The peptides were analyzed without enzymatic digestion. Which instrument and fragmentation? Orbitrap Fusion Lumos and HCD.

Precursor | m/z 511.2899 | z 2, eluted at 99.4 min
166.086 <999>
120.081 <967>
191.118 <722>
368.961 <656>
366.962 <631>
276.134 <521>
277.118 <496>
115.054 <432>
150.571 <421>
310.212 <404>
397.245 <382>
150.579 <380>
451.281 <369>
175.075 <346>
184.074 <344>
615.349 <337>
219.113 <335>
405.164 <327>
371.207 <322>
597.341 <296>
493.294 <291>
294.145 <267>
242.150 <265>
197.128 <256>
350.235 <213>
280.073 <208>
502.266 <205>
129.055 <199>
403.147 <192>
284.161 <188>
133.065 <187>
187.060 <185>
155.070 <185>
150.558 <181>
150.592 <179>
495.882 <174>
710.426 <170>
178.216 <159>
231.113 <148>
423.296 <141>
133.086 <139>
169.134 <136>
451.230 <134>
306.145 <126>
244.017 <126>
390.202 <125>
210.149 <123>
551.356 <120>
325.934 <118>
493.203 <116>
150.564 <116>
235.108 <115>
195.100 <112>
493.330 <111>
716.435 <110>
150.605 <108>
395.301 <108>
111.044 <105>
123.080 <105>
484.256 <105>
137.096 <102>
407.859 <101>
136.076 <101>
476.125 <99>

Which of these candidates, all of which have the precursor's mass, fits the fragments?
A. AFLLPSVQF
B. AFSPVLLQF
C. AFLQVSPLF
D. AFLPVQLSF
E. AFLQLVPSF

It is B, AFSPVLLQF.

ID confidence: 0.99
What each peak is:
- 120.081: imm(F)
- 166.086: y1
- 191.118: a2
- 219.113: b2
- 276.134: y2-H2O
- 277.118: y2-NH3
- 284.161: int SPV
- 294.145: y2
- 306.145: b3
- 310.212: int PVL
- 390.202: y3-NH3
- 397.245: int SPVL
- 423.296: int PVLL
- 484.256: b5-H2O
- 502.266: b5
- 551.356: int PVLLQ
- 597.341: b6-H2O
- 615.349: b6
- 710.426: b7-H2O
- 716.435: y6